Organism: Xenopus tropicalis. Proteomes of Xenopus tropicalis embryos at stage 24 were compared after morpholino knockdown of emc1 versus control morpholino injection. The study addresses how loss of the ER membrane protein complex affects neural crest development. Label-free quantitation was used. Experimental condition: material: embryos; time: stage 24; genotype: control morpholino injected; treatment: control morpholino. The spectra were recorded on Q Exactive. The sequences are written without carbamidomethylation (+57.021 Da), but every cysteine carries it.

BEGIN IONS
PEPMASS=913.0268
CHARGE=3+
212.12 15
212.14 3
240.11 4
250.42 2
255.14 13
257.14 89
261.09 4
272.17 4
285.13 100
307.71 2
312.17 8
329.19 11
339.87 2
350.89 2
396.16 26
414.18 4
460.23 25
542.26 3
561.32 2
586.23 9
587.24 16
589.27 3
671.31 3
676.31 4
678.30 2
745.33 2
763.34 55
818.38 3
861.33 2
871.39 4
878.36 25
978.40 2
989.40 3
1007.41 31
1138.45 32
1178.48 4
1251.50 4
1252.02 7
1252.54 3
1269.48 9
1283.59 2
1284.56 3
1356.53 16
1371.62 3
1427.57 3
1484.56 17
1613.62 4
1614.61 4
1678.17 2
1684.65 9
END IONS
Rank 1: HFES[+79.9663]TGRASAEGASMMEDSSEMGPR (uncertain, 55%); HFESTGRAS[+79.9663]AEGASMMEDSSEMGPR (outside chance, 35%); HFEST[+79.9663]GRASAEGASMMEDSSEMGPR (outside chance, 10%)
Positional isomers that this scan does not fully resolve.
Neutral mass: 2736.059 Da
Matched peaks under the best match: 272.17 y2 +PR; 329.19 y3 +G; 460.23 y4 +M; 589.27 y5 +E; 676.31 y6 +S; 763.34 y7 +S; 878.36 y8 +D; 1007.41 y9 +E; 1138.45 y10 +M; 1269.48 y11 +M; 1356.53 y12 +S; 1613.62 y15 +EGA; 1684.65 y16 +A; 285.13 b2 +HF; 414.18 b3 +E; 255.14 y2-17; 312.17 y3-17; 745.33 y7-18; 861.33 y8-17; 989.40 y9-18; 396.16 b3-18; 257.14 a2; 261.09 internal ME; 1614.61 y15 isotope